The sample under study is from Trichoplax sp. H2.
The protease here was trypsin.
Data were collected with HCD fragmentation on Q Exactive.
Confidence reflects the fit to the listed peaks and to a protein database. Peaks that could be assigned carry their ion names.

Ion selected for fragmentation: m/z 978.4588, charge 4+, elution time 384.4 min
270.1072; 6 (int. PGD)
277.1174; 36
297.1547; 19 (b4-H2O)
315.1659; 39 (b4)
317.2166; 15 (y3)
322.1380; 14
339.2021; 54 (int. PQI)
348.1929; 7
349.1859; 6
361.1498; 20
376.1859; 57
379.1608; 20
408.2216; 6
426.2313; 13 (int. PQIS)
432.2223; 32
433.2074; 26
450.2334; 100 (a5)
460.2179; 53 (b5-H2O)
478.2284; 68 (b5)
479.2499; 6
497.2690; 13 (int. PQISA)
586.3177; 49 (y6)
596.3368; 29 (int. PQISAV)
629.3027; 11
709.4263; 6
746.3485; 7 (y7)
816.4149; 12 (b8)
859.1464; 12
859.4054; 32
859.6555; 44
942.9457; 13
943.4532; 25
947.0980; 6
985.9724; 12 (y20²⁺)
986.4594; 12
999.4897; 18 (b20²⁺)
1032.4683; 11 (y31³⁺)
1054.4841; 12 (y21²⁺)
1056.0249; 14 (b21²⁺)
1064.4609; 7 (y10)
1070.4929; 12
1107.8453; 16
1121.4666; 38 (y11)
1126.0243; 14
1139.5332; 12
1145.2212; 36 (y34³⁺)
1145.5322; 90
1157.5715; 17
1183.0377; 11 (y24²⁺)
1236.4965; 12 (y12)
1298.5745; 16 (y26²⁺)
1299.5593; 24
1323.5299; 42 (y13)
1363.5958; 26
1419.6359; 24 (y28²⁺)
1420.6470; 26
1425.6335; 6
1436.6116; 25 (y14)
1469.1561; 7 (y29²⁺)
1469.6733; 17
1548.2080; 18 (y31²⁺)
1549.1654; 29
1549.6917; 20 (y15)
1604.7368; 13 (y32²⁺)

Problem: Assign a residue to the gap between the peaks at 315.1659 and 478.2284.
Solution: Subtraction gives 163.0625, which matches the residue mass of tyrosine (Y) (163.0633).

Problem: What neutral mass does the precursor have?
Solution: 3909.806 Da, where the mass equals 4 times (m/z − 1.00728).

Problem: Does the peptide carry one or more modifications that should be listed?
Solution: Yes, record carbamidomethylation on C14, carbamidomethylation on C31 and carbamidomethylation on C33.

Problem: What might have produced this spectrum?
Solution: TGVGYPQISAVLEC[+57.0215]ADAAHGLGGHIISDGGC[+57.0215]TC[+57.0215]PGDVAK (very high, 99%)

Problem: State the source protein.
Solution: GMP reductase (TRIADDRAFT_63276, B3RVD3, Trichoplax adhaerens), residues 192 to 230.

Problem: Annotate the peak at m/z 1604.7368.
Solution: Peak at m/z 1604.7368, assigned y32²⁺: the last 32 residues (ISAVLECADAAHGLGGHIISDGGCTCPGDVAK), charge 2+.

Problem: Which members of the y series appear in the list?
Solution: y3, y6, y7, y10, y11, y12, y13, y14, y15, y20, y21, y24, y26, y28, y29, y31, y32 and y34.

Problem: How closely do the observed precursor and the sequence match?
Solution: -0.6 ppm, based on a calculated m/z of 978.4594.